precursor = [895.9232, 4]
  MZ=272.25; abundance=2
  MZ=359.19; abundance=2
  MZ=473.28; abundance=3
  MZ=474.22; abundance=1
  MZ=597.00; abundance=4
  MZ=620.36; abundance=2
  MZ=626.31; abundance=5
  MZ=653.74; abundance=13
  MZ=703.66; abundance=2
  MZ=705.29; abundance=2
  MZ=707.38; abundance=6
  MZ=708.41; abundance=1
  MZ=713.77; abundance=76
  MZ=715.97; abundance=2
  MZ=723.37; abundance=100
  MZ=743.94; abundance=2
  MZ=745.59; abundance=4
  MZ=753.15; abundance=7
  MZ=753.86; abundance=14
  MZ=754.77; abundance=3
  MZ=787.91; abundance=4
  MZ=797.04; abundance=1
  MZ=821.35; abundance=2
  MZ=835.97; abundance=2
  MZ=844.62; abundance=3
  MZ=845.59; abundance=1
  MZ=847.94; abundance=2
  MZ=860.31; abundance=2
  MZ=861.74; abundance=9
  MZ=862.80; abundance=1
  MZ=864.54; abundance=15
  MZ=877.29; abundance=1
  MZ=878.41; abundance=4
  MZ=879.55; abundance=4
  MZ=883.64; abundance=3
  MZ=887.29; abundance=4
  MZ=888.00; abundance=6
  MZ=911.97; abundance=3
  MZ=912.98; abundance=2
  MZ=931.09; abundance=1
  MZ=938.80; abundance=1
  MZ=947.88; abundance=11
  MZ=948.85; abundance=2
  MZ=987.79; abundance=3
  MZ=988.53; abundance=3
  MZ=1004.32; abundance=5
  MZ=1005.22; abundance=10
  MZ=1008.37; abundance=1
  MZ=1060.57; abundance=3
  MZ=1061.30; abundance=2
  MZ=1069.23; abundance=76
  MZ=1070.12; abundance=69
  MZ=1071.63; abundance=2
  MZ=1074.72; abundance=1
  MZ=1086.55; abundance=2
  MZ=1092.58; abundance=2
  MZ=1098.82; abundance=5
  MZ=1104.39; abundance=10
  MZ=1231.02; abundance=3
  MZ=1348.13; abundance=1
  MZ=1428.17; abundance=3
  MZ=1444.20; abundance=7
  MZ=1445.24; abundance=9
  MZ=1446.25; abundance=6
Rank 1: [TMT6plex]-RDNSDFDLLTVSETANEPPQDEGNSFNSPR
Assignment confidence: 99%
Not ruled out: none close
Formula: C147[13C]4H231N42[15N]O58; Monoisotopic mass: 3579.6553 Da; Precursor mass error: +2.4 ppm; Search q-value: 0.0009; Residues whose order the peaks leave open: R1-L8, T10-V11, S12-E13, N16-E17, P18-E22, G23-N24, S25-N27, P29-R30
Peak annotations:
y2 272.25
y3 359.19
y6 707.38
y8 878.41
y15^2 844.62
b8^2 597.00
b9^2 653.74
b11^2 753.86
b13^2 861.74
b14^2 911.97
b15^2 947.88
b17^2 1069.23
y8-H2O 860.31
y10-H2O 1104.39
y6+i 708.41

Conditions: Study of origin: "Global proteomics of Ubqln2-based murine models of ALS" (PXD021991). Organisms in this study: Homo sapiens and Mus musculus. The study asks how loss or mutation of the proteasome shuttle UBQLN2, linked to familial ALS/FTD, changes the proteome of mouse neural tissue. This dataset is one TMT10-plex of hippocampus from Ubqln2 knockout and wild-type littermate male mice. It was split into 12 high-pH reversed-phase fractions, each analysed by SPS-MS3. Proteins were digested with trypsin. Fragment ions were generated by CID. Expect fragment mass errors of up to 0.5 m/z.